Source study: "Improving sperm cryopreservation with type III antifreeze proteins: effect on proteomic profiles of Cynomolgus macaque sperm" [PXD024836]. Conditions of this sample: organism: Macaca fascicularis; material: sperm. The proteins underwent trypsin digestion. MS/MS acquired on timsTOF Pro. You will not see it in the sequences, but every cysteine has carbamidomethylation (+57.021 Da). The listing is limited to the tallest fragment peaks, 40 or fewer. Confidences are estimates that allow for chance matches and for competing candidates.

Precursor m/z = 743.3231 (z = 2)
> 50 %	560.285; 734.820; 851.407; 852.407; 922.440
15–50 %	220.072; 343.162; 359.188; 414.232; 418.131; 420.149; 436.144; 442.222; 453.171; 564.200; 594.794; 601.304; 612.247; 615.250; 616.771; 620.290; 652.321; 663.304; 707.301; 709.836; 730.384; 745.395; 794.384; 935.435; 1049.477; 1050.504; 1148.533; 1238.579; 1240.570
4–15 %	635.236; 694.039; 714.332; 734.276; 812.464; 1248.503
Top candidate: CSSTQAGSFHFTR
Match confidence: confident
Elemental formula: C62H92N20O21S
Calculated monoisotopic mass: 1484.6467 Da
Precursor error: -10.1 ppm
Bonds covered: 7 of 12
Precursor neutral mass: 1484.632 Da
Order taken from the database: S3-T4, S8-F9, H10-R13
Identified fragments: {"a2": 220.072, "b4-H2O": 418.131, "b4": 436.144, "y4": 560.285, "b5": 564.200, "b6": 635.236, "y12^2+": 663.304, "y6": 794.384, "y7": 851.407, "y7 isotope": 852.407, "y8": 922.440, "y9": 1050.504, "y11": 1238.579}